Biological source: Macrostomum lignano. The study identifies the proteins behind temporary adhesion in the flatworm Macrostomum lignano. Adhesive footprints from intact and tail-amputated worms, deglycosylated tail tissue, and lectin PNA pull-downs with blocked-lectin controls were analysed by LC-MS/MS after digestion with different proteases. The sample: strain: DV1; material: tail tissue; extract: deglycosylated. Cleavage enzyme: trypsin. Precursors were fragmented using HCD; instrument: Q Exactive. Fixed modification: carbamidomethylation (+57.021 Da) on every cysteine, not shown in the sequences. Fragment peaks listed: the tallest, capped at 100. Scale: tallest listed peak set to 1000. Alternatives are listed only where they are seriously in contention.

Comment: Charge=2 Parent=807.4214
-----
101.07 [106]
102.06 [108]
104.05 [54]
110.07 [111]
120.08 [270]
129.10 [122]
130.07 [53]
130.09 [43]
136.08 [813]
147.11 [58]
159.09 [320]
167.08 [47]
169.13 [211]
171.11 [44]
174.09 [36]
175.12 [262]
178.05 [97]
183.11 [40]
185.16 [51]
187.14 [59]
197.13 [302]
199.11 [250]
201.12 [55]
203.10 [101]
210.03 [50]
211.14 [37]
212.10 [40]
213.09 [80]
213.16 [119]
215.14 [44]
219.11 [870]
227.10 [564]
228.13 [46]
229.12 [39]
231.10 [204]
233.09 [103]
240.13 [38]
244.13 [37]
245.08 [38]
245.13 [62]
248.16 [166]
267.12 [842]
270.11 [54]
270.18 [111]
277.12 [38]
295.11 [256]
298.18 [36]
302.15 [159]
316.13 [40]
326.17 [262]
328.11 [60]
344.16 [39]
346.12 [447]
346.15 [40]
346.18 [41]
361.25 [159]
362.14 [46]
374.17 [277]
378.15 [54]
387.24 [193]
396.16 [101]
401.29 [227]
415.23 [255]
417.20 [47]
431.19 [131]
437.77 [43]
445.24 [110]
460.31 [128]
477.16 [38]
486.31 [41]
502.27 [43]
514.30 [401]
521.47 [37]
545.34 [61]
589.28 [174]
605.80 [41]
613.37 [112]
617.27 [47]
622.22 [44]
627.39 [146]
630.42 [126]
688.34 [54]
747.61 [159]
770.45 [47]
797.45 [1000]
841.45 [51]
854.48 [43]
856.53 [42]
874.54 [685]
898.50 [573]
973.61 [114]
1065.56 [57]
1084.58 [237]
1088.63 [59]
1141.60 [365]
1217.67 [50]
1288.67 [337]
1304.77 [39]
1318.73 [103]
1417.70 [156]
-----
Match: VPEFGWTPSPDLLR, almost certain
Mass error: +2.0 ppm
Peak identities: y_1 at 175.12, y_3 at 401.29, y_5 at 613.37, y_7 at 797.45, y_8 at 898.50, y_9 at 1084.58, y_10 at 1141.60, y_11 at 1288.67, y_12 at 1417.70, b_2 at 197.13, b_3 at 326.17, a_2 at 169.13, a_3 at 298.18, int. PEF at 374.17, int. PEFG at 431.19, int. PEFGW at 617.27, immonium E at 102.06, immonium F at 120.08, immonium W at 159.09
Likely also present: YMTEDVPFGLVITK, charge 2, m/z 806.92; its peaks: y_1 at 147.11, y_2 at 248.16, b_2 at 295.11, y_3 at 361.25, b_3 at 396.16, y_4 at 460.31, y_6 at 630.42, y_8 at 874.54, y_9 at 973.61, y_10 at 1088.63, y_11 at 1217.67, y_12 at 1318.73